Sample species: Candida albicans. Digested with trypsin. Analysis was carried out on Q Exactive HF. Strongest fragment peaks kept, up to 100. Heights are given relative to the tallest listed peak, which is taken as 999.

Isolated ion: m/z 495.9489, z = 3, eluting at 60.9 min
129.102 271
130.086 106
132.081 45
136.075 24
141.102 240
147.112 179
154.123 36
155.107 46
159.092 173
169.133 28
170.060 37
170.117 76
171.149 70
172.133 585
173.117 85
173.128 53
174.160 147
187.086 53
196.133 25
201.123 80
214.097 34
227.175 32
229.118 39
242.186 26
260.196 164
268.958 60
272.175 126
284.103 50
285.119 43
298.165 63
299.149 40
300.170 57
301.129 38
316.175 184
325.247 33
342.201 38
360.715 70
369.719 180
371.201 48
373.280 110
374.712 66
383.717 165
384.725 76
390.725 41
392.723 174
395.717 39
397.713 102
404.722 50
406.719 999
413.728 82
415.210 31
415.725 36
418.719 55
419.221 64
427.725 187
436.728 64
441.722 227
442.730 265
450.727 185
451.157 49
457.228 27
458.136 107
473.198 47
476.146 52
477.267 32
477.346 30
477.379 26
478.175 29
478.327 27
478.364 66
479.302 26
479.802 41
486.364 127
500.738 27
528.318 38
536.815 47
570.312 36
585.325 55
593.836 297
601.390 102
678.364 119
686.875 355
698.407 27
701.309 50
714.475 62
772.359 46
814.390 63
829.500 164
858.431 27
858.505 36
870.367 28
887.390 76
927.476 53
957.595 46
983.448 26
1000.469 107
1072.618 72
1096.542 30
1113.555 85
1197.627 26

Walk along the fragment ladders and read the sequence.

The uncharged mass of the precursor at m/z 495.9489 (3+) is 1484.825 Da.

y ions, from the C-terminus, starting at water plus a proton (19.018):
y1 147.112: +128.094 = K
y2 260.196: +113.084 = L/I
y3 373.280: +113.084 = L/I
y4 486.364: +113.084 = L/I
y5 601.390: +115.026 = D
y6 714.475: +113.085 = L/I
y7 829.500: +115.025 = D
y8 957.595: +128.095 = K
y9 1072.618: +115.023 = D
Whole peptide (MH+) minus the last y ion: 413.21 = a gap, left open

For the b series, read from the N-terminus and start from a proton (1.007):
b2 300.170: +299.163 = a gap that may be L/I + W (this step gives no order)
b 772.359: +472.189 = a gap, left open
b 1000.469: +228.110 = a gap that may be D + L/I, or E + V, or M + P (this step gives no order)
b 1113.555: +113.086 = L/I
Beyond the last b ion, up to the whole peptide (MH+, less water): 354.27 = a gap, left open

From b 300.170, y 1072.618 and the neutral mass: 114.05 = N

What the steps support is <299.163>NDKDLDLLLK; they leave the rest open. L stands for leucine or isoleucine, which have the same mass.

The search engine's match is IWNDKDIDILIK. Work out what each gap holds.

The gap of 299.163 is IW, calculated 299.163.
Total: 1484.824 Da calculated, 1484.825 Da from the precursor.

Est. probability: 0.99
Annotated peaks: y1 = 147.112, y2 = 260.196, y3 = 373.280, y4 = 486.364, y5 = 601.390, y6 = 714.475, y7 = 829.500, y8 = 957.595, y8²⁺ = 479.302, y9 = 1072.618, y9²⁺ = 536.815, y10²⁺ = 593.836, y11²⁺ = 686.875, b2 = 300.170, b6 = 772.359, b8 = 1000.469, b8²⁺ = 500.738, b9 = 1113.555, y1-H2O = 129.102, y1-NH3 = 130.086, y2-H2O = 242.186, y10-NH3²⁺ = 585.325, y11-NH3²⁺ = 678.364, b8-NH3 = 983.448, a2 = 272.175, internal IDI = 342.201, internal DIDI = 457.228, internal NDKD = 473.198, W immonium = 159.092